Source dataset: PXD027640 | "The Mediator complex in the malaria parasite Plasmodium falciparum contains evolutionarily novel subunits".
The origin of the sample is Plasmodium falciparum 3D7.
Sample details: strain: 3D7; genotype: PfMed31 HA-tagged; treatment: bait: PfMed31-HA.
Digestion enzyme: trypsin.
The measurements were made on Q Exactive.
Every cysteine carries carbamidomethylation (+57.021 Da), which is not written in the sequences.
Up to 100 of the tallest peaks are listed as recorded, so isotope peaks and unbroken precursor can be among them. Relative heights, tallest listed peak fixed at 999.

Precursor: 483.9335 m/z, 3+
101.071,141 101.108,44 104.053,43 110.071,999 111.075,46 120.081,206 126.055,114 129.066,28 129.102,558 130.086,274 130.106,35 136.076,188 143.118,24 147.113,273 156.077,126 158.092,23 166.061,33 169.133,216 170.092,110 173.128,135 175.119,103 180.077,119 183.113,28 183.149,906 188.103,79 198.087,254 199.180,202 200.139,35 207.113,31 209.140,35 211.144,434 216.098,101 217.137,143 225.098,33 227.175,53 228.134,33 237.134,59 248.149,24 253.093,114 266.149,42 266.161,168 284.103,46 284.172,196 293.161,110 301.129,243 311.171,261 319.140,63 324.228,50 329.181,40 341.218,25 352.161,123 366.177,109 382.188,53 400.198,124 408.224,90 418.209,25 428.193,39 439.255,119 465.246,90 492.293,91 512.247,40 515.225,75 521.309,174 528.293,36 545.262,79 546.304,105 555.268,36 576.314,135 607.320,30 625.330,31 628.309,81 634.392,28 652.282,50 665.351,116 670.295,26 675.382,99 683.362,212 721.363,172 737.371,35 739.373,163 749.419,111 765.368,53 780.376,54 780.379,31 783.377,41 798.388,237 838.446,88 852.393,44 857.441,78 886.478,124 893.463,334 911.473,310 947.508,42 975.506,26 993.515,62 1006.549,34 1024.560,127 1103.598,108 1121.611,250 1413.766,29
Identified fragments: 147.113 = y1 +K | 284.172 = y2 +H | 546.304 = y4 +VY | 683.362 = y5 +H | 798.388 = y6 +D | 911.473 = y7 +I | 1024.560 = y8 +I | 1121.611 = y9 +P | 216.098 = b2 +QS | 329.181 = b3 +L | 129.102 = y1-H2O | 130.086 = y1-NH3 | 266.161 = y2-H2O | 528.293 = y4-H2O | 780.379 = y6-H2O | 893.463 = y7-H2O | 1006.549 = y8-H2O | 1103.598 = y9-H2O | 198.087 = b2-H2O | 311.171 = b3-H2O | 408.224 = b4-H2O | 521.309 = b5-H2O | 634.392 = b6-H2O | 749.419 = b7-H2O | 886.478 = b8-H2O | 101.071 = a1 | 188.103 = a2 | 183.149 = internal-LP-CO | 199.180 = internal-II-CO | 209.140 = internal-HV-CO | 211.144 = internal-LP | 225.098 = internal-DH-CO | 227.175 = internal-II | 237.134 = internal-HV | 253.093 = internal-DH | 301.129 = internal-YH | 324.228 = internal-LPI | 352.161 = internal-DHV | 366.177 = internal-IDH | 400.198 = internal-HVY | 439.255 = internal-PIID | 465.246 = internal-IDHV | 515.225 = internal-DHVY | 576.314 = internal-PIIDH | 675.382 = internal-PIIDHV | 101.108 = immonium K | 110.071 = immonium H | 136.076 = immonium Y | 111.075 = immonium H+i | 130.106 = y1-H2O+i
Ranked matches:
- QSLPIIDHVYHK (99%)
Chemical formula: C67H104N18O18
Calculated monoisotopic mass: 1448.7776 Da
Precursor error: +0.7 ppm
Intensity explained: 72%
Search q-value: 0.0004
Protein match: High molecular weight rhoptry protein 2 (RhopH2, C0H571)
Protein positions: 771-782
Protein's organism: Plasmodium falciparum
Precursor neutral mass: 1448.779 Da